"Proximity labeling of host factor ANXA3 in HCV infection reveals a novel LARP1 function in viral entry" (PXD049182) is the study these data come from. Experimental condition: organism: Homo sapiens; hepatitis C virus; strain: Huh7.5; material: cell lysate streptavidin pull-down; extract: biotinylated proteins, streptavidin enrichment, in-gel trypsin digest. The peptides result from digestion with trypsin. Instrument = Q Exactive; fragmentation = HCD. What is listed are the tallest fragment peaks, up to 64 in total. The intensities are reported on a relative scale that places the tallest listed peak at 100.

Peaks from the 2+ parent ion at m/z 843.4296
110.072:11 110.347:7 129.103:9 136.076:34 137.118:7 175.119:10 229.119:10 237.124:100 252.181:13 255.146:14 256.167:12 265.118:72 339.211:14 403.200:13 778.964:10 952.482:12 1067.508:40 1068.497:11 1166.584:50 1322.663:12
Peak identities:
Imm-Y: 136.076
y1-H2O: 137.118
a2: 237.124
y2: 252.181
internal-VGV: 256.167
b2: 265.118
y3: 339.211
b4-H2O: 403.200
y9: 952.482
y10: 1067.508
y11: 1166.584
y13: 1322.663
Leading candidate: TYVGVVDGENELASPK(+8.01) (90%)
Molecular formula: C67[13C]6H116N16[15N]2O27 | Calculated monoisotopic mass: 1684.8399 Da | Error: +2.8 ppm | Protein: Villin-1 (VIL1, P09327) | Location: 206-221 | Order taken from the database: T1-Y2, G4-V5, G8-A13, P15-K16